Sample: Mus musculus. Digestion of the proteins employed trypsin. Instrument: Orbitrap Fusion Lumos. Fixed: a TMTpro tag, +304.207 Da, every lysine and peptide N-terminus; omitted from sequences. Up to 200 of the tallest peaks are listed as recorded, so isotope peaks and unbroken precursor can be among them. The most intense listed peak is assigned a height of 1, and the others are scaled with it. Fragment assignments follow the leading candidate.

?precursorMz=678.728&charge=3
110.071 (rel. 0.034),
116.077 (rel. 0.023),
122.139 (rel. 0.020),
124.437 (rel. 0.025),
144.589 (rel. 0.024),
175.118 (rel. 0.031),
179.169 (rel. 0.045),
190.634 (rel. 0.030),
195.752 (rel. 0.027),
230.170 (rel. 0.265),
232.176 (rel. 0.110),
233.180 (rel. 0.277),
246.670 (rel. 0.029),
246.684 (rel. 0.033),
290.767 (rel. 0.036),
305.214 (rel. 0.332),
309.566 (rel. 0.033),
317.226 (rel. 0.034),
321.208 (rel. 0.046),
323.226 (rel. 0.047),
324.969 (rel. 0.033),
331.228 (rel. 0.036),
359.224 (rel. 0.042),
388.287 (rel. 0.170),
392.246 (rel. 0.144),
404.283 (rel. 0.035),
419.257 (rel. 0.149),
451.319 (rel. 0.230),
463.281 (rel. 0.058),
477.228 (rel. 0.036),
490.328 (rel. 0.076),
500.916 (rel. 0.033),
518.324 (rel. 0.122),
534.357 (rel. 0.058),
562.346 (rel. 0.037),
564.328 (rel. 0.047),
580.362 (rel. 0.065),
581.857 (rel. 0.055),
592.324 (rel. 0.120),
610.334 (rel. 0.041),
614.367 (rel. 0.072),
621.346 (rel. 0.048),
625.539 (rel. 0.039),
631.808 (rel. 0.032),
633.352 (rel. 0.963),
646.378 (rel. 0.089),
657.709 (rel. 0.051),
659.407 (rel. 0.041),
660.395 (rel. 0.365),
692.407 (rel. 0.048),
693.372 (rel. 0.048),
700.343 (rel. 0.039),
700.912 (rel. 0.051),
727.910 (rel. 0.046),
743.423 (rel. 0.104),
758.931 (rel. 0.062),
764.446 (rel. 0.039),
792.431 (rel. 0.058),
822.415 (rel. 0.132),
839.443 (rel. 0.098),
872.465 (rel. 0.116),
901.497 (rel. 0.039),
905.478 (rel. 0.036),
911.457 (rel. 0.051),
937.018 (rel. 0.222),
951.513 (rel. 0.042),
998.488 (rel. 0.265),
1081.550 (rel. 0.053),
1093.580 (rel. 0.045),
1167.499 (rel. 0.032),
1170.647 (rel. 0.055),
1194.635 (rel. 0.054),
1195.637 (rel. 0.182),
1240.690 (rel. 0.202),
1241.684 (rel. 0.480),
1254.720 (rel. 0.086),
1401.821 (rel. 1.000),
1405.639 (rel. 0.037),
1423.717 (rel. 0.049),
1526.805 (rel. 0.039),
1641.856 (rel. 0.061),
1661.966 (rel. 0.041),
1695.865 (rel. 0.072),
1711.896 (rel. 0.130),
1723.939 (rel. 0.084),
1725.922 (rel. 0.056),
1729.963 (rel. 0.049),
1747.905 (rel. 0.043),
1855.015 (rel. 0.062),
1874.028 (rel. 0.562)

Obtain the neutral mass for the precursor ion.
First m/z − 1.00728, then × 3: 2033.162 Da.

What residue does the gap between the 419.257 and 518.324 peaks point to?
The step is 99.067; valine (V) has residue mass 99.068 and matches it.

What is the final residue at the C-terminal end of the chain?
Lysine, K.

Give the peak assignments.
305.21 -> whole tag | 419.26 -> b1+ | 451.32 -> y1+ | 490.33 -> a2+ | 518.32 -> b2+ | 562.35 -> y2-H2O+ | 580.36 -> y2+ | 581.86 -> b5++ | 633.35 -> b3+ | 646.38 -> b6++ | 659.41 -> internal PKE | 692.41 -> y6-H2O++ | 727.91 -> b7++ | 743.42 -> y3+ | 758.93 -> y7++ | 792.43 -> b8++ | 872.47 -> y4+ | 951.51 -> internal PKEYE | 1401.82 -> y6+

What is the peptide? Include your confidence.
NVDPKEYEK, secure

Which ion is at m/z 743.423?
m/z 743.423 is due to y3+, that is, the last 3 residues (YEK), charge 1+.

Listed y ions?
y1, y2, y3, y4, y6 and y7.

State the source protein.
Titin (Ttn, A2ASS6), residues 9473 to 9481.